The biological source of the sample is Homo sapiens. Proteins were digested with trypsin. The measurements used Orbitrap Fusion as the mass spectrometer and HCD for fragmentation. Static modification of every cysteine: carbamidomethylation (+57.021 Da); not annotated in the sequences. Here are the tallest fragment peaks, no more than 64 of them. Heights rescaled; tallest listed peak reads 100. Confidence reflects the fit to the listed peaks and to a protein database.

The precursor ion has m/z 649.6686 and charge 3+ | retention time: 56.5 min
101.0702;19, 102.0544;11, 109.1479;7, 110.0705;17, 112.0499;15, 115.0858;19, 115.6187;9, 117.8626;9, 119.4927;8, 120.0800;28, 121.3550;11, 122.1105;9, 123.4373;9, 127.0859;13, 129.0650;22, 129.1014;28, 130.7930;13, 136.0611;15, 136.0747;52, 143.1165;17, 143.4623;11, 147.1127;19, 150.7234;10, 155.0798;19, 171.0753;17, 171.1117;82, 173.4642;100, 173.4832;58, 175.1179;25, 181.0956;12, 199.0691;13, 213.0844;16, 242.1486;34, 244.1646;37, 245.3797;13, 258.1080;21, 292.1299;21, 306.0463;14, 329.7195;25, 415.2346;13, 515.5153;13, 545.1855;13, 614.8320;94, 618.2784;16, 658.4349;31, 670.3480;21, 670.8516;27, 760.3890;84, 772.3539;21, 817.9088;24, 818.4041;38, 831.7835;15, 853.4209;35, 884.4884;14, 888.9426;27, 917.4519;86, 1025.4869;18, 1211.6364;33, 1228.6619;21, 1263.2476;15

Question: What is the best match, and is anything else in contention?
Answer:
* IGAADYQPTEQDILRTR (firm, 99%)

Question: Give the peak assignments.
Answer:
| m/z | ion |
|---|---|
| 614.8320 | y10++ |
| 917.4519 | y16++ |
| 760.3890 | y12++ |
| 171.1117 | b2 |
| 136.0747 | Y immonium |
| 818.4041 | y13++ isotope |
| 853.4209 | y14++ |
| 242.1486 | b3 |
| 1211.6364 | y10-NH3 |
| 658.4349 | y5 |
| 670.8516 | y11-NH3++ isotope |
| 888.9426 | y15++ |
| 175.1179 | y1 |
| 329.7195 | y5++ |
| 817.9088 | y13++ |
| 129.0650 | int. GA |
| 670.3480 | y11-NH3++ |
| 1228.6619 | y10 |
| 292.1299 | int. YQ |
| 258.1080 | int. EQ |
| 101.0702 | Q immonium |
| 143.1165 | a2 |
| 884.4884 | y7-NH3 |
| 415.2346 | y3-NH3 |
| 102.0544 | E immonium |

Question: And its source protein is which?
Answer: Guanine nucleotide-binding protein G(o) subunit alpha (GNAO1, P09471), residues 163 to 179.

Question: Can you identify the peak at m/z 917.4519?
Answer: For m/z 917.4519, the assignment is y16++: the last 16 residues (GAADYQPTEQDILRTR), charge 2+.